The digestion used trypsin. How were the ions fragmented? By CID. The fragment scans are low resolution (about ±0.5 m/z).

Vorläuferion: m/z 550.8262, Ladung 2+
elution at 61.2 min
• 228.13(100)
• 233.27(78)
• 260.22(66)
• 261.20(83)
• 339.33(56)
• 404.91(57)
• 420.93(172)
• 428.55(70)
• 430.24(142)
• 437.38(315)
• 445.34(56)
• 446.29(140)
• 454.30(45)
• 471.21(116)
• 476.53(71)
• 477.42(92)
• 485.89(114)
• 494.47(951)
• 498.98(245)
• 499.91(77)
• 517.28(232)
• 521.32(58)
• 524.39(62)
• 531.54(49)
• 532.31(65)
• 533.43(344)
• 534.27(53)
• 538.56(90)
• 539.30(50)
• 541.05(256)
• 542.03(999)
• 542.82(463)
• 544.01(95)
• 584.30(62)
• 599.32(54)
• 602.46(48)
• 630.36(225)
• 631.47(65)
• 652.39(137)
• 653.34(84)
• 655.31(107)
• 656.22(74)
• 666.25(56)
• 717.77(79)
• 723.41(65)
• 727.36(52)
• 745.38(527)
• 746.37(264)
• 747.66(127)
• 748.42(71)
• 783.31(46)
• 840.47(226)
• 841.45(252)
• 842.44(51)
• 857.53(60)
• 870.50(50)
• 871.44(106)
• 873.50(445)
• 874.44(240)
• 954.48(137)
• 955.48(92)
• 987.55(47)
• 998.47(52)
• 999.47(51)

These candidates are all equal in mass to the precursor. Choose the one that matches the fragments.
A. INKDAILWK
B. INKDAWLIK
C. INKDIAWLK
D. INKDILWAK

C - INKDIAWLK. Totals of matched b and y ions: 13 for A, 14 for B, 17 for C and 12 for D.

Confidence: very strong, 99%
Fragment ions: 228.13 (b2); 260.22 (y2); 437.38 (y7^2+); 446.29 (y3); 454.30 (b4-17); 471.21 (b4); 494.47 (y8^2+); 517.28 (y4); 542.03 (precursor-18^2+); 584.30 (b5); 630.36 (y5); 631.47 (y5 isotope); 655.31 (b6); 727.36 (y6-18); 745.38 (y6); 746.37 (y6 isotope); 841.45 (b7); 842.44 (b7 isotope); 873.50 (y7); 874.44 (y7 isotope); 954.48 (b8); 955.48 (b8 isotope); 987.55 (y8)